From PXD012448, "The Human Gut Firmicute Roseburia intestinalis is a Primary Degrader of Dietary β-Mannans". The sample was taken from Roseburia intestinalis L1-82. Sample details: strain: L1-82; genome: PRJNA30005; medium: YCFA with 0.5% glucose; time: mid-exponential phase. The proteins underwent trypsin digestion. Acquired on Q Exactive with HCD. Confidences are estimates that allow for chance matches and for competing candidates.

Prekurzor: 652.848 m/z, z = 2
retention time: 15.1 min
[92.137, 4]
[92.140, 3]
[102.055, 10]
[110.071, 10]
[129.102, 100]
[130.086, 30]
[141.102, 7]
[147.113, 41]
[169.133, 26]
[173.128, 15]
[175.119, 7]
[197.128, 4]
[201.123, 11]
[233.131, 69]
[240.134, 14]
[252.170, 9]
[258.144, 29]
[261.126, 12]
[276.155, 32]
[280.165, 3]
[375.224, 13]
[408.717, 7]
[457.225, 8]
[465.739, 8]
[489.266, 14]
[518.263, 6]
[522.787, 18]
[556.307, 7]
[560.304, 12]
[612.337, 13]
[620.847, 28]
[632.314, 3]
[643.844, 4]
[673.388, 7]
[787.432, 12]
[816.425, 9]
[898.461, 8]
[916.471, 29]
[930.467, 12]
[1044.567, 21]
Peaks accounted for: immonium E = 102.055, y1-H2O = 129.102, y1-NH3 = 130.086, y1 = 147.113, b2-CH4SO = 197.128, a2 = 233.131, y2-H2O = 258.144, b2 = 261.126, y2 = 276.155, y3 = 375.224, b7(2+) = 408.717, b8-NH3(2+) = 457.225, b8(2+) = 465.739, y4 = 489.266, b4 = 518.263, y9(2+) = 522.787, y5 = 560.304, precursor-CH4SO(2+) = 620.847, precursor-H2O(2+) = 643.844, y6 = 673.388, y7 = 787.432, b7 = 816.425, y8-H2O = 898.461, y8 = 916.471, b8 = 930.467, y9 = 1044.567
Best candidate: M(+15.99)LKENLANVEK (0.99)
Mods: oxidation on M1
Chemical formula: C55H97N15O19S
Monoisotopic mass: 1303.6806 Da
Intensity explained: 80%
Bond coverage: 9 of 10
Source protein: Pyridoxal phosphate homeostasis protein (RIL182_01928, C7GEA9)
Organism: Roseburia intestinalis
Neutral mass: 1303.681 Da
Residues the ladder does not order: M1-L2